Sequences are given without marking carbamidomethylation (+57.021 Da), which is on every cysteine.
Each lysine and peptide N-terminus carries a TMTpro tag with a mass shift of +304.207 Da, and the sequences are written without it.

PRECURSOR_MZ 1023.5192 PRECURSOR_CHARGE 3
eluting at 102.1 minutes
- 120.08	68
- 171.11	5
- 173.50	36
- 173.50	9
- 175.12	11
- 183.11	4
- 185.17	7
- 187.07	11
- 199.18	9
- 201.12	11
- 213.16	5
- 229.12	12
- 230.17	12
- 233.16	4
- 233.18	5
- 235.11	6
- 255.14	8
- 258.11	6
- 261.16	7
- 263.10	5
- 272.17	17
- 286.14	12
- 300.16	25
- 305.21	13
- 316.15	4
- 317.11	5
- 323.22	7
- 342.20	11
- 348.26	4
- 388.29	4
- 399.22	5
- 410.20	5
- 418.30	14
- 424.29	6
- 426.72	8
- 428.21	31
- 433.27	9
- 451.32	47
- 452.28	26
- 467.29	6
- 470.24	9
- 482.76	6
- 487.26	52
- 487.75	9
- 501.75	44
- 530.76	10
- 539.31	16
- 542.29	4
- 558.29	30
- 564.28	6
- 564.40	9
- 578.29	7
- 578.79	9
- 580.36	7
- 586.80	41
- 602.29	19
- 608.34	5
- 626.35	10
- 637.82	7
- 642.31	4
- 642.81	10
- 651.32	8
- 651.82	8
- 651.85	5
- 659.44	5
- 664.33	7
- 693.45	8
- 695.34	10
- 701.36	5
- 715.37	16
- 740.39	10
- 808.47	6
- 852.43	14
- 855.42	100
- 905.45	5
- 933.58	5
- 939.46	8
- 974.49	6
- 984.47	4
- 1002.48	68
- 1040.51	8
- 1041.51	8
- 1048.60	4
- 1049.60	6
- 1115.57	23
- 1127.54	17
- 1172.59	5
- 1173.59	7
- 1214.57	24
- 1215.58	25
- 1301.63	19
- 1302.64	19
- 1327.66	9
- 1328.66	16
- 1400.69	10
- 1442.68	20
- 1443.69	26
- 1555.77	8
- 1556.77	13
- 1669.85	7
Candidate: FSSNDFLGEVLIDLSSTSHLDNTPR
Confidence: confident, 99%
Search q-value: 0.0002
Protein: Protein piccolo (Pclo, Q9JKS6)
Taxon: Rattus norvegicus
Matched peaks: 175.12 -> y1; 272.17 -> y2; 487.26 -> y4; 602.29 -> y5; 715.37 -> y6; 852.43 -> y7; 426.72 -> y7(2+); 939.46 -> y8; 470.24 -> y8(2+); 1040.51 -> y9; 1127.54 -> y10; 564.28 -> y10(2+); 1214.57 -> y11; 1327.66 -> y12; 664.33 -> y12(2+); 1442.68 -> y13; 1555.77 -> y14; 452.28 -> b1; 539.31 -> b2; 626.35 -> b3; 740.39 -> b4; 855.42 -> b5; 1002.48 -> b6; 1115.57 -> b7; 1172.59 -> b8; 1301.63 -> b9; 1400.69 -> b10; 255.14 -> y2-17; 608.34 -> b3-18; 984.47 -> b6-18; 424.29 -> a1; 974.49 -> a6; 171.11 -> internal LG; 183.11 -> internal LS-18; 185.17 -> internal VL-28; 187.07 -> internal GE; 201.12 -> internal LS; 213.16 -> internal VL; 229.12 -> internal EV; 233.16 -> internal FL-28; 235.11 -> internal DF-28; 261.16 -> internal FL; 263.10 -> internal DF; 286.14 -> internal GEV; 300.16 -> internal LGE; 316.15 -> internal DLS; 317.11 -> internal SND; 342.20 -> internal EVL; 399.22 -> internal LGEV; 120.08 -> Imm-F; 305.21 -> intact tag; 1041.51 -> y9+i; 1173.59 -> b8+i; 1215.58 -> y11+i; 1302.64 -> b9+i; 1443.69 -> y13+i; 1556.77 -> y14+i

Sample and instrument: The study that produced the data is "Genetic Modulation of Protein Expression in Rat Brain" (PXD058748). Sample origin: Rattus norvegicus. Experimental condition: material: whole brain. Enzyme used for proteolysis: trypsin. Instrument: Orbitrap Fusion, HCD.